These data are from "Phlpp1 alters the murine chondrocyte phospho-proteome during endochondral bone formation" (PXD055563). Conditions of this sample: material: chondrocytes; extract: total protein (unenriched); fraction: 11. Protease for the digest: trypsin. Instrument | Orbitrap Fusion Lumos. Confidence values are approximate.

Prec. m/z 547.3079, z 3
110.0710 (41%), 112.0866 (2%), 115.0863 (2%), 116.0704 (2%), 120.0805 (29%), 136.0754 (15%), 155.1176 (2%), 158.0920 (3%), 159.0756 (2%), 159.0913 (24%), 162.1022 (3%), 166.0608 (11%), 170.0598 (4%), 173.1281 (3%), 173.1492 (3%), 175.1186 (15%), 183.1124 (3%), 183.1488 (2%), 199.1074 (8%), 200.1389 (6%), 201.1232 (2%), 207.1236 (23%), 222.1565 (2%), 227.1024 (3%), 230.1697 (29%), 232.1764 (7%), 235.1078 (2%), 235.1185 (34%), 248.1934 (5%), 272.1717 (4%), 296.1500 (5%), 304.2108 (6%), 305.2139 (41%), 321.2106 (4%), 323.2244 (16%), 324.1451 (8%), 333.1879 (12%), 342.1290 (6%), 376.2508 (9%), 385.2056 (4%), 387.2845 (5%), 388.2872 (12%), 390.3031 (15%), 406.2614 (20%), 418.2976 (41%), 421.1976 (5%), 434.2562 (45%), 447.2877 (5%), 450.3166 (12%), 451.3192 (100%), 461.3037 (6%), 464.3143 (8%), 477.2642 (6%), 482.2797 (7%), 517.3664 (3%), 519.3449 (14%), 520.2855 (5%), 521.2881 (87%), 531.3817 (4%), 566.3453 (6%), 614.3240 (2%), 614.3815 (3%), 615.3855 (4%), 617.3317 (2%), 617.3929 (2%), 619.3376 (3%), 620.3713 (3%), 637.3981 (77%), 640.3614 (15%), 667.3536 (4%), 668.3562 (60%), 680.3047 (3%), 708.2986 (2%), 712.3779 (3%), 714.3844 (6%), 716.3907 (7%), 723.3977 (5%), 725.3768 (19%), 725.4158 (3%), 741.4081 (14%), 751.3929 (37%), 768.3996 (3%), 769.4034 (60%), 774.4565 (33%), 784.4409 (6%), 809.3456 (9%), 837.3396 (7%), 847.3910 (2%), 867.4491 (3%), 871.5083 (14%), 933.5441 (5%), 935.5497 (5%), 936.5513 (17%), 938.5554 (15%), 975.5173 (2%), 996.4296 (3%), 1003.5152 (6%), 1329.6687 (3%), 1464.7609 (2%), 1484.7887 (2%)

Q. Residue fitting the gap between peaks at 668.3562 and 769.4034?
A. That is a gap of 101.0472, so it matches threonine (T) (residue mass 101.0477).

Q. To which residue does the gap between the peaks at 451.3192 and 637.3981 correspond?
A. The two peaks differ by 186.0789; this matches tryptophan (W), residue mass 186.0793.

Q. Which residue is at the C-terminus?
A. Residue: lysine (K).

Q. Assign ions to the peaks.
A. 110.0710 [immonium H]; 120.0805 [immonium F]; 159.0913 [immonium W]; 199.1074 [int TP]; 207.1236 [int PH-CO]; 235.1185 [int PH]; 296.1500 [int HW-CO]; 305.2139 [intact tag]; 324.1451 [int HW]; 406.2614 [b1+]; 421.1976 [int PHW]; 451.3192 [y1+]; 521.2881 [b2+]; 620.3713 [y2-NH3+]; 637.3981 [y2+]; 640.3614 [a3+]; 668.3562 [b3+]; 741.4081 [a4+]; 751.3929 [b4-H2O+]; 769.4034 [b4+]; 774.4565 [y3+]; 871.5083 [y4+]; 975.5173 [a6+]; 1003.5152 [b6+]

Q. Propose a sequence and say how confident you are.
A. [+304.2071]-TDFTPHWK[+304.2071], very high